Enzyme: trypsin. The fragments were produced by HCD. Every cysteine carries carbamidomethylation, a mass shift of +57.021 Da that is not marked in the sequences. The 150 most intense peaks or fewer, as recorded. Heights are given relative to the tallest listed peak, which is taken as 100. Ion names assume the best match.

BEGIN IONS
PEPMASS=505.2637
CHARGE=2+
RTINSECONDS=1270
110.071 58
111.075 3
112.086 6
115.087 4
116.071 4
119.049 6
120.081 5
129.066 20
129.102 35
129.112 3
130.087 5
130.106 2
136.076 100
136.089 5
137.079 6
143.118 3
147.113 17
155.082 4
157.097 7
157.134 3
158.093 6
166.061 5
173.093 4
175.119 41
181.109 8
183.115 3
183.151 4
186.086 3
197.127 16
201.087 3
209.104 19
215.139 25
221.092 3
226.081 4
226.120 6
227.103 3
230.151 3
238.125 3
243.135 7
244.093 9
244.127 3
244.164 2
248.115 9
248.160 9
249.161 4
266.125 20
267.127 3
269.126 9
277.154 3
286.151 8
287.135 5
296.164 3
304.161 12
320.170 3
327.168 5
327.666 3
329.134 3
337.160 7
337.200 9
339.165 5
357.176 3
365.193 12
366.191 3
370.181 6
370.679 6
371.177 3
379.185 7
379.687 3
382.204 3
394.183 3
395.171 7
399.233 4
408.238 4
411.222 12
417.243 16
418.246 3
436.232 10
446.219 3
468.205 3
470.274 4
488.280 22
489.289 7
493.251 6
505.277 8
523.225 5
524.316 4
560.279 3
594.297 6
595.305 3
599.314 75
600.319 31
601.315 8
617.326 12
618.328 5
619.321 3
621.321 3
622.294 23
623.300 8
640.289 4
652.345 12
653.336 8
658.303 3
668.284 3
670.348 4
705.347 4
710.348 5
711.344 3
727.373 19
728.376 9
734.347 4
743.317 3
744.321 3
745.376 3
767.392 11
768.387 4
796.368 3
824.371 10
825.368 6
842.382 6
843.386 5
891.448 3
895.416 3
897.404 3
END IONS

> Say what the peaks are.
* 147.113 = y1 +K
* 248.160 = y2 +T
* 411.222 = y3 +Y
* 524.316 = y4 +I
* 767.392 = y6 +NE
* 243.135 = b2 +EI
* 357.176 = b3 +N
* 599.314 = b5 +EI
* 129.102 = y1-H2O
* 130.087 = y1-NH3
* 230.151 = y2-H2O
* 339.165 = b3-H2O
* 468.205 = b4-H2O
* 215.139 = a2
* 136.076 = imm(Y)
* 130.106 = y1-H2O 13C
* 137.079 = imm(Y) 13C
* 600.319 = b5 13C

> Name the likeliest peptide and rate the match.
- EINEIYTK - 0.98

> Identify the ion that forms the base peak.
The signal at m/z 136.076 is annotated imm(Y): the immonium ion of tyrosine.

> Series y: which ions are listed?
y1, y2, y3, y4 and y6.

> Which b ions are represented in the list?
b2, b3 and b5.

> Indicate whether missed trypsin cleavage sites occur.
Zero.